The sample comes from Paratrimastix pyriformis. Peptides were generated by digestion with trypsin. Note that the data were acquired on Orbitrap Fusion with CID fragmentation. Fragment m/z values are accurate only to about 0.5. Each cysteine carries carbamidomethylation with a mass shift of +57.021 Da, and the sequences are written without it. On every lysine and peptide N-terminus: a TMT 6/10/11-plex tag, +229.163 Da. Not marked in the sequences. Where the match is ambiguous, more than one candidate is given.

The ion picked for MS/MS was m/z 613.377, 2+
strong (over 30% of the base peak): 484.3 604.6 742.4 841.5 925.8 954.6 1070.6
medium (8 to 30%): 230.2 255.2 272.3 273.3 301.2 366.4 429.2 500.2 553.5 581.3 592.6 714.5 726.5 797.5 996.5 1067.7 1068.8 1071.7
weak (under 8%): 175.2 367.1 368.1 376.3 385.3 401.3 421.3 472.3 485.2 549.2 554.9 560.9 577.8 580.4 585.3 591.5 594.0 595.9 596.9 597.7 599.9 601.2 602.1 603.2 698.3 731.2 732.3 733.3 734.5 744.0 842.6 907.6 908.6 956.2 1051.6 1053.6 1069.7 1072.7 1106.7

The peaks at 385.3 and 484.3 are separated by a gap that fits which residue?
It works out to 99.0, which fits valine (V) (residue mass 99.1).

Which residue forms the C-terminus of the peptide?
Arginine, R.

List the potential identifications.
1. AQAELVPLR (90%)
2. AQAELVLPR (10%)
The peaks leave doubt about the order of one residue pair.

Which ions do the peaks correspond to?
* 742.4 = b5
* 484.3 = y4
* 841.5 = b6
* 925.8 = y8
* 604.6 = prec-H2O++
* 500.2 = b3
* 797.5 = y7
* 429.2 = b2
* 726.5 = y6
* 301.2 = b1
* 714.5 = a5
* 385.3 = y3
* 485.2 = y4 isotope
* 908.6 = y8-NH3
* 472.3 = a3
* 401.3 = a2
* 842.6 = b6 isotope
* 175.2 = y1
* 580.4 = y5-NH3
* 1051.6 = b8
* 907.6 = y8-H2O